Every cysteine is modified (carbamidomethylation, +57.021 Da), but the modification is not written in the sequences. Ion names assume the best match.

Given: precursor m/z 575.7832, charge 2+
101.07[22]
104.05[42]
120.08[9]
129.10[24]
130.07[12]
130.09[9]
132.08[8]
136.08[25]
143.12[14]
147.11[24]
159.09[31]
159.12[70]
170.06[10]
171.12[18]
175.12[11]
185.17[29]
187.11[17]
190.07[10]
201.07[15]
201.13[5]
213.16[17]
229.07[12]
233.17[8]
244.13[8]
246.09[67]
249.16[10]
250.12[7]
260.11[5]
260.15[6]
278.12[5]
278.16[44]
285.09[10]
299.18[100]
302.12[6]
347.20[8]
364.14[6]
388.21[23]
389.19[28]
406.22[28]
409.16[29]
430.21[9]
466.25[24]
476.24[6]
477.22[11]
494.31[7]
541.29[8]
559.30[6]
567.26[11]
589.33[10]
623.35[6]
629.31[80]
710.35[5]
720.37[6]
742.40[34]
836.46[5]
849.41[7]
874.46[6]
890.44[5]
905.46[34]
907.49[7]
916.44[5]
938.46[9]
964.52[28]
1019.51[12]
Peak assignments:
175.12  y1
466.25  y4
629.31  y5
742.40  y6
905.46  y7
1019.51  y8
246.09  b2
409.16  b3
229.07  b2-NH3
104.05  immonium M
136.08  immonium Y
Top candidate: MNYIYGYAR - 0.90
Modified residues: none | Formula: C53H75N13O14S | Precursor error: +21.0 ppm | Bonds covered: 6 of 8 | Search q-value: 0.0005 | From protein: Resolvase (CKN69_13180, A0A2R8A2P8) | Species: Carnobacterium divergens | Order not fixed by the main ion series: G6-A8
Likely co-fragmented peptide: SVGANVEFTVK (2+), giving y1 147.11, b2 187.11, b3 244.13, y4 494.31, y5 623.35, y7 836.46, y9 964.52

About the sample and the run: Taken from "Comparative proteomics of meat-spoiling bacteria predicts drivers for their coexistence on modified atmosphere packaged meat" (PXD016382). Experimental condition: material: bacterial cells; medium: meat simulation medium; time: exponential growth phase. Proteins were cut into peptides with trypsin. Spectra were acquired by HCD fragmentation; the instrument was Q Exactive HF-X.